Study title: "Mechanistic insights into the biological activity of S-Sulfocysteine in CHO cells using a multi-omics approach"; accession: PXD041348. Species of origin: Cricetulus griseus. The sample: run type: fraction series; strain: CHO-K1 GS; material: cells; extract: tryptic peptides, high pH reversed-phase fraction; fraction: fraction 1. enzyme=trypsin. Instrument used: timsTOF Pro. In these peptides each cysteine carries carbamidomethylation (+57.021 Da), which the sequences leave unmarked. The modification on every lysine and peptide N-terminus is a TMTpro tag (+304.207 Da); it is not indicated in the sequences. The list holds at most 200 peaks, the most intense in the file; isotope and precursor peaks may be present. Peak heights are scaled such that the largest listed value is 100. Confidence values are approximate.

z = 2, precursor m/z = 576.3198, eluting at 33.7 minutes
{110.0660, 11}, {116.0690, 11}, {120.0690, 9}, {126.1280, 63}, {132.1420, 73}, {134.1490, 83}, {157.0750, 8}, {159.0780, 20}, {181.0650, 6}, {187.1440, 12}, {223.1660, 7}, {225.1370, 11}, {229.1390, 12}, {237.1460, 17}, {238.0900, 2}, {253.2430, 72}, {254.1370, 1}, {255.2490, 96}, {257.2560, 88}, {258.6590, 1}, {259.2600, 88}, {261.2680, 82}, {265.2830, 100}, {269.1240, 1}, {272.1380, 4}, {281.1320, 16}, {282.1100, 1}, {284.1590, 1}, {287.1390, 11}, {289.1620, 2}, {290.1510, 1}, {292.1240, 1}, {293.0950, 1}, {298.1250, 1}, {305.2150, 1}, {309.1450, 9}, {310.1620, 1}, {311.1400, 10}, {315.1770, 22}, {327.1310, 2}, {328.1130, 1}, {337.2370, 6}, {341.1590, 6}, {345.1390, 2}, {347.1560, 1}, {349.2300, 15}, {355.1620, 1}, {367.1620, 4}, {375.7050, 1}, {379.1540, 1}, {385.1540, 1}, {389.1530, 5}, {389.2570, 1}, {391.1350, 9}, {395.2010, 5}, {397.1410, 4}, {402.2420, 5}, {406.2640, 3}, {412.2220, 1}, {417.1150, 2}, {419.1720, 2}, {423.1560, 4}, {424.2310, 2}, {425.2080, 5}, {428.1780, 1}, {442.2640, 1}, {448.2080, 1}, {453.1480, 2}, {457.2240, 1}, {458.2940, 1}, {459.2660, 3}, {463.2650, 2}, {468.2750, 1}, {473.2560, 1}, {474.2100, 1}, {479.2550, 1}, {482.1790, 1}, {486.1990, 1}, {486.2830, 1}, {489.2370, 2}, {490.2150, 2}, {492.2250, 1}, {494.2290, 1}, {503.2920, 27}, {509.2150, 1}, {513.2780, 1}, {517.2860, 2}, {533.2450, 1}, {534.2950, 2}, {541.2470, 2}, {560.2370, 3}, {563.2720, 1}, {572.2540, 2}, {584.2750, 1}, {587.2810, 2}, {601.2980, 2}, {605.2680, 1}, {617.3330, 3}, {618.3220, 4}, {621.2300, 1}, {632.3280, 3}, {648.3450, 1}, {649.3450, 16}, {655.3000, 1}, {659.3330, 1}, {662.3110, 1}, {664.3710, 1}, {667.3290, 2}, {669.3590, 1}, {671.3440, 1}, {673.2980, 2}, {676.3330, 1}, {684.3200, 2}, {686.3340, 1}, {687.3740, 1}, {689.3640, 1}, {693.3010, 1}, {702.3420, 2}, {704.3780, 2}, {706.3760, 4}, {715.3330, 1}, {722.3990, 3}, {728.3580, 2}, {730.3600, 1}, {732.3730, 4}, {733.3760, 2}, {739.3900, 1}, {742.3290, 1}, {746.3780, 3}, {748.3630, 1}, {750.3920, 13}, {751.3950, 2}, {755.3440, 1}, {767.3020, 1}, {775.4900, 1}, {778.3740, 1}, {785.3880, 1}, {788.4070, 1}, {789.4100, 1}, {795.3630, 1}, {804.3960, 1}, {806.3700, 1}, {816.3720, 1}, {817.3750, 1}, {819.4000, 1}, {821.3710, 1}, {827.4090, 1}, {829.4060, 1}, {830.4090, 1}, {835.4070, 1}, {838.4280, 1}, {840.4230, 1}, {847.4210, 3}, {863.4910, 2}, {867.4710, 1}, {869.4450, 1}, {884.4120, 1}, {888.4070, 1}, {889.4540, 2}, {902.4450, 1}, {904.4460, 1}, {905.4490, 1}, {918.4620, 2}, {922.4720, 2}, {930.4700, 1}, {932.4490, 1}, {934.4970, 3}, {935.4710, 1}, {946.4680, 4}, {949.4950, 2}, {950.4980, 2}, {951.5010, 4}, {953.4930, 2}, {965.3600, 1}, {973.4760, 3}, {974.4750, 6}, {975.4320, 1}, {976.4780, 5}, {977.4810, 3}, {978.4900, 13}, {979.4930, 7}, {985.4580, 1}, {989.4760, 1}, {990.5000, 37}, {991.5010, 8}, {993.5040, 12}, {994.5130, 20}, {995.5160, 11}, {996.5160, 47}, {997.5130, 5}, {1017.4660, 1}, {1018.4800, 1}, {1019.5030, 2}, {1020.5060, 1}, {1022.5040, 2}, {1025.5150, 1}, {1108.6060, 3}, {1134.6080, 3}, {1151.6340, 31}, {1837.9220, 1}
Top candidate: TQDTINR
Assignment confidence: probable, 90%
PTMs: only the fixed ones | Elemental formula: C41[13C]7H83N13[15N]2O17 | Intensity explained: 24% | Cleavages seen: 5 of 6 | Measured neutral mass: 1150.625 Da | Residues the ladder does not order: N6-R7
Fragment assignments:
126.1280 reporter ion
132.1420 reporter ion
134.1490 reporter ion
272.1380 y2-17
289.1620 y2
305.2150 intact tag
402.2420 y3
406.2640 b1
503.2920 y4
517.2860 b2-17
601.2980 y5-17
618.3220 y5
632.3280 b3-17
649.3450 b3
722.3990 a4
728.3580 y6-18
732.3730 b4-18
733.3760 b4-18 iso1
746.3780 y6
750.3920 b4
751.3950 b4 iso1
863.4910 b5
1151.6340 prec